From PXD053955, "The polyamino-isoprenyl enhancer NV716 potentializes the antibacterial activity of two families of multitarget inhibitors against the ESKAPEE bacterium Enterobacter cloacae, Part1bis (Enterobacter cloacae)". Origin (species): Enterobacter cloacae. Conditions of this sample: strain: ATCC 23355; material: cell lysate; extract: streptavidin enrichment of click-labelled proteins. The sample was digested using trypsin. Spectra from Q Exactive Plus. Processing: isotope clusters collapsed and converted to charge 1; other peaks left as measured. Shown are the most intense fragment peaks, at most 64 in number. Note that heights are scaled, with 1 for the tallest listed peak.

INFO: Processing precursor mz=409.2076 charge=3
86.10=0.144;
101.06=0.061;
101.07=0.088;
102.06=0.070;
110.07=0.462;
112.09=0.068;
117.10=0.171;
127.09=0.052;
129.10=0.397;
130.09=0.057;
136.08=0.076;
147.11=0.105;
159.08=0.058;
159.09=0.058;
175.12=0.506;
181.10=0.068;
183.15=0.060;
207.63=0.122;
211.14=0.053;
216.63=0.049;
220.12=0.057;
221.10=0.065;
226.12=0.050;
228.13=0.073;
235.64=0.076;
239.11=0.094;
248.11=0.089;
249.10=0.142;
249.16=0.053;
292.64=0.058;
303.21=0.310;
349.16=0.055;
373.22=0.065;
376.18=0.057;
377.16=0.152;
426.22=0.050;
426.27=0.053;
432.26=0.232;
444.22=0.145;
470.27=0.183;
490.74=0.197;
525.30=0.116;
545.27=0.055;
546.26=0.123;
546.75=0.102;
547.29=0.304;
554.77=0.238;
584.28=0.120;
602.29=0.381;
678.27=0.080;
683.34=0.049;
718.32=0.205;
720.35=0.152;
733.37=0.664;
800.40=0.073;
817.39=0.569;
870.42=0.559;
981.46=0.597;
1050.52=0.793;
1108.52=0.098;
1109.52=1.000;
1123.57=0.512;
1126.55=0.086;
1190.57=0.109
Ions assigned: immonium Q (101.07); immonium E (102.06); immonium H (110.07); immonium R-NH3 (112.09); immonium W (159.09); y1 (175.12); y3-H2O^2 (207.63); y3^2 (216.63); b2 (228.13); y2 (303.21); y3 (432.26); y7-H2O^2 (490.74); y4 (547.29); y8-H2O^2 (554.77); y5 (733.37); y6 (870.42); y7-NH3 (981.46); y8-NH3 (1109.52); y8 (1126.55)
ID: VQQHWDEKR, probability 0.99
Mods: none
Chemical formula: C53H80N18O16
Calculated mass: 1224.6000 Da
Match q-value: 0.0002